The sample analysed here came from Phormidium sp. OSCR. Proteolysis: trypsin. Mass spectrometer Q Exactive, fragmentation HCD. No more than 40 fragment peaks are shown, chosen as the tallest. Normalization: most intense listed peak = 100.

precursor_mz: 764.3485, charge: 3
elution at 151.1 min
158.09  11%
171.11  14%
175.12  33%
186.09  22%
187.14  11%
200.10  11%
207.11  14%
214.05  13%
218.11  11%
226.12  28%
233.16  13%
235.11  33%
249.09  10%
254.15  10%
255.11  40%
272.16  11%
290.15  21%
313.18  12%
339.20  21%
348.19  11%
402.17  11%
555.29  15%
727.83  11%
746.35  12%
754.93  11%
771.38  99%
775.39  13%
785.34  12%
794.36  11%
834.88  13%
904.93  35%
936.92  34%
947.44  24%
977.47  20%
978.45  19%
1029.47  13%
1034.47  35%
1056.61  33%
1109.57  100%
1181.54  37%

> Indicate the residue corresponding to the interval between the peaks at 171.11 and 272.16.
The match is threonine (T): gap 101.05, residue mass 101.05.

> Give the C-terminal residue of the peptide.
R, arginine.

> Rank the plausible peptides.
* GITM(ox)GFVDLM(ox)REDFVEEDR (confidence 99%)

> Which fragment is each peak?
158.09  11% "y1-NH3"
171.11  14% "b2"
175.12  33% "y1"
186.09  22% "unassigned"
187.14  11% "unassigned"
200.10  11% "unassigned"
207.11  14% "unassigned"
214.05  13% "unassigned"
218.11  11% "unassigned"
226.12  28% "unassigned"
233.16  13% "unassigned"
235.11  33% "unassigned"
249.09  10% "unassigned"
254.15  10% "b3-H2O"
255.11  40% "unassigned"
272.16  11% "b3"
290.15  21% "y2"
313.18  12% "unassigned"
339.20  21% "unassigned"
348.19  11% "unassigned"
402.17  11% "unassigned"
555.29  15% "unassigned"
727.83  11% "y11(2+)"
746.35  12% "unassigned"
754.93  11% "unassigned"
771.38  99% "unassigned"
775.39  13% "unassigned"
785.34  12% "y12(2+)"
794.36  11% "y6"
834.88  13% "y13(2+)"
904.93  35% "unassigned"
936.92  34% "b16(2+)"
947.44  24% "unassigned"
977.47  20% "unassigned"
978.45  19% "unassigned"
1029.47  13% "unassigned"
1034.47  35% "unassigned"
1056.61  33% "unassigned"
1109.57  100% "unassigned"
1181.54  37% "unassigned"

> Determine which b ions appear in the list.
b2, b3 and b16.

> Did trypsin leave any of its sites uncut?
Uncut after R11; total 1.